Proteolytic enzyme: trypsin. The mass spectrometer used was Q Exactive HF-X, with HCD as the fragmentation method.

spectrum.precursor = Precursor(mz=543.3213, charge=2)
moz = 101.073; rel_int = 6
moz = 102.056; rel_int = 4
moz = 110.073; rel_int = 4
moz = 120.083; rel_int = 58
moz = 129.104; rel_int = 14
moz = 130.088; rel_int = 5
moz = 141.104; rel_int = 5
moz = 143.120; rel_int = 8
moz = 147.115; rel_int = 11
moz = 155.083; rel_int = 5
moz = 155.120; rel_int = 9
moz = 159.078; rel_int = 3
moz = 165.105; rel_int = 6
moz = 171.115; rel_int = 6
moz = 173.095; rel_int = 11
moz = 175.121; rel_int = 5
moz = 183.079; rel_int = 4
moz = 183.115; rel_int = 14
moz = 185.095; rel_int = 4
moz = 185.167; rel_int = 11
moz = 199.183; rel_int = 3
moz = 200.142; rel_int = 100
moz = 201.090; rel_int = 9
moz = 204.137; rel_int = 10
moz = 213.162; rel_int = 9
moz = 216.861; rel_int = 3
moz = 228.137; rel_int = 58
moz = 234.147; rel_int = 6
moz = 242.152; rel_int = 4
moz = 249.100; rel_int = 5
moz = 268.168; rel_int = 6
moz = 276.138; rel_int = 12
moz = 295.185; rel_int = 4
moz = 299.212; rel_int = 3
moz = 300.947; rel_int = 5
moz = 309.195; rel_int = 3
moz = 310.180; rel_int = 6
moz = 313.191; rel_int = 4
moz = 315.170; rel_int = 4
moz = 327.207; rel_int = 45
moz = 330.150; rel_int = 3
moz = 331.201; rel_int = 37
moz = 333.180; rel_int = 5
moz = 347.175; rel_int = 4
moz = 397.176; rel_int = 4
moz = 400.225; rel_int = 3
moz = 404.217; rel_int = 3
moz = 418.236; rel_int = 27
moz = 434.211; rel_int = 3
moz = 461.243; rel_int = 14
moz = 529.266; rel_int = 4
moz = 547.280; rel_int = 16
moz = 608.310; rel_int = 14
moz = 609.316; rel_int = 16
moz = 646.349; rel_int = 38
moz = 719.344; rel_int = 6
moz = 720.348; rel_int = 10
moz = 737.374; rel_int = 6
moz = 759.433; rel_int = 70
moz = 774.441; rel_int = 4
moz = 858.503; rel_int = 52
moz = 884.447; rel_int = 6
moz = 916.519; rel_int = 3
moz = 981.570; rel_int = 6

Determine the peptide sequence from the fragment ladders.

In neutral form, the 2+ precursor at m/z 543.3213 has a mass of 1084.628 Da.

y ladder, starting at 19.018 for water plus a proton, read from the C-terminus:
y1 147.115: +128.097 = K
y2 234.147: +87.032 = S
y3 331.201: +97.054 = P
y4 418.236: +87.035 = S
y5 547.280: +129.044 = E
y6 646.349: +99.069 = V
y7 759.433: +113.084 = L/I
y8 858.503: +99.070 = V
From the final y ion to the full peptide (MH+): 227.13 = possibly A + R, or L/I + N, or Q + V

From the N-terminus, the b series, with one proton (1.007) as its origin:
b2 228.137: +227.130 = possibly A + R, or L/I + N, or Q + V
b3 327.207: +99.070 = V

From these steps alone: <227.130>VLVESPSK. L stands for leucine or isoleucine, which have the same mass.

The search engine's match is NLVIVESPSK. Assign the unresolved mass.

Gap 227.130 -> NL (227.127)
The peptide's calculated mass is 1084.613 Da.

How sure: 0.99
Fragment matches:
- 102.056: imm E
- 129.104: y1-18
- 130.088: y1-17
- 147.115: y1
- 185.095: internal SP
- 185.167: internal LV-28
- 200.142: a2
- 213.162: internal LV
- 228.137: b2
- 234.147: y2
- 299.212: a3
- 309.195: b3-18
- 310.180: b3-17
- 313.191: y3-18
- 327.207: b3
- 331.201: y3
- 400.225: y4-18
- 418.236: y4
- 529.266: y5-18
- 547.280: y5
- 646.349: y6
- 759.433: y7
- 858.503: y8
Probable co-eluting peptide: EAFQFGAEGK, 2+, precursor 542.27. Ions: b2 201.090, y2 204.137, y3 333.180, y4 404.217, y5 461.243, y6 608.310